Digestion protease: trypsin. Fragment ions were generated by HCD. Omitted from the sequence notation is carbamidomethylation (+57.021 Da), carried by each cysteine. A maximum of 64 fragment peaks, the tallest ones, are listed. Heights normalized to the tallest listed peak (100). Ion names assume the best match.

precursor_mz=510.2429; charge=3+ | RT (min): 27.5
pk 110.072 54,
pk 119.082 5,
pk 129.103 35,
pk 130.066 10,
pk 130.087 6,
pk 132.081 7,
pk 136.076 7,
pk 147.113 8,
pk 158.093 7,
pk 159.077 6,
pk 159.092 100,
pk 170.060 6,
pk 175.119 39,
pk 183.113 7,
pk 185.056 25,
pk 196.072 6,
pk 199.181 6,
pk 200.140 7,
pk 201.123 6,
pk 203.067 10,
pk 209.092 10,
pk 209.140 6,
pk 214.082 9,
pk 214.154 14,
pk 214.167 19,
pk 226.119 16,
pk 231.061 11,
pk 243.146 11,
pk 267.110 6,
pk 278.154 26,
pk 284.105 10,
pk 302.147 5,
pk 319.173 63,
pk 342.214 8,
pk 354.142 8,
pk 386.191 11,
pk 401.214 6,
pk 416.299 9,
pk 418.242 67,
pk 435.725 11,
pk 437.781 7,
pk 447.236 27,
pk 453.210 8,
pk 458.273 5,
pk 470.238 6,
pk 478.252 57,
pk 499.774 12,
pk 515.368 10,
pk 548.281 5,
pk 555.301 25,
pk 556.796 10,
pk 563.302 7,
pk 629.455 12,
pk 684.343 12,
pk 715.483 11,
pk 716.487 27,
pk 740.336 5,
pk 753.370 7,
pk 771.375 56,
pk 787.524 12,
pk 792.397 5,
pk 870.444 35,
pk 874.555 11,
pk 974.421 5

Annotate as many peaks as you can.
  110.072 imm H
  158.093 y(1)-NH3
  159.092 imm W
  175.119 y(1)
  203.067 a(2)
  231.061 b(2)
  243.146 int NK
  267.110 int EH
  278.154 y(5)²⁺
  302.147 y(3)-NH3
  319.173 y(3)
  342.214 int NKV
  354.142 int SEH
  386.191 y(7)²⁺
  401.214 y(4)-NH3
  418.242 y(4)
  435.725 y(8)²⁺
  453.210 int VSEH
  499.774 y(9)²⁺
  548.281 y(10)-NH3²⁺
  555.301 y(5)
  556.796 y(10)²⁺
  684.343 y(6)
  740.336 b(6)-H2O
  753.370 y(7)-H2O
  771.375 y(7)
  870.444 y(8)
  974.421 b(8)

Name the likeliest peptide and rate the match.
DDWNKVSEHVGSR
Match confidence: secure
Competing matches: n/a

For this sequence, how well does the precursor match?
Calculation gives m/z 510.2428, hence an error of +0.2 ppm.